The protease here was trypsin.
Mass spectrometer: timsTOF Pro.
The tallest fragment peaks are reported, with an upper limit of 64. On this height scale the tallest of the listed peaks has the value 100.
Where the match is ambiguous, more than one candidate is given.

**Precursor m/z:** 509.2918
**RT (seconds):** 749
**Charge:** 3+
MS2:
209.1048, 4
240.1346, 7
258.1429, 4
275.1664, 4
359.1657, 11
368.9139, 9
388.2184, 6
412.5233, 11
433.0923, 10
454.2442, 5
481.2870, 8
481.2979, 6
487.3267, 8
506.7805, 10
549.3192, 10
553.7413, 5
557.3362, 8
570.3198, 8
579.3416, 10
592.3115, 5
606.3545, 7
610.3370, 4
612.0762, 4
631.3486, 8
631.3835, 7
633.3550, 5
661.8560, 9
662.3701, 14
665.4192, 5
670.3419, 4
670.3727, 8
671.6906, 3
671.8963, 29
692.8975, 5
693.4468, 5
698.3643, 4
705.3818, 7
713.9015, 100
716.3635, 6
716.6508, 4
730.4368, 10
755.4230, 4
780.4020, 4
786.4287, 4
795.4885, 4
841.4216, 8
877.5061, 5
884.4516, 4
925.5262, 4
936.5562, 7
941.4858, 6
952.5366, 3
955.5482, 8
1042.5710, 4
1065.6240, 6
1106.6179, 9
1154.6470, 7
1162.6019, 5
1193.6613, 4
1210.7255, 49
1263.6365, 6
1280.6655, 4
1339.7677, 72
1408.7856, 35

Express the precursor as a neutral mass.
1524.854 Da, where the mass equals 3 times (m/z − 1.00728).

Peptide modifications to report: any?
No, there is none to report.

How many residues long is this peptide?
14 residues long.

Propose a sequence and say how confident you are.
VSEVRPQVSGVIQK
Certainty: 0.98

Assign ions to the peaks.
275.1664 → y2
487.3267 → y4
631.3835 → y6
730.4368 → y7
955.5482 → y9
1210.7255 → y11
1339.7677 → y12
713.9015 → y13++
258.1429 → y2-NH3
1408.7856 → y13-H2O
705.3818 → y13-NH3++
877.5061 → b8-H2O
481.2870 → internal VRPQ

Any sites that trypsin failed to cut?
No.

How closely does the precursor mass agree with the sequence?
Error in ppm: -5.8 (calculated m/z 509.2947).

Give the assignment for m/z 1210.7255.
m/z 1210.7255 = y11; the last 11 residues (VRPQVSGVIQK), charge 1+.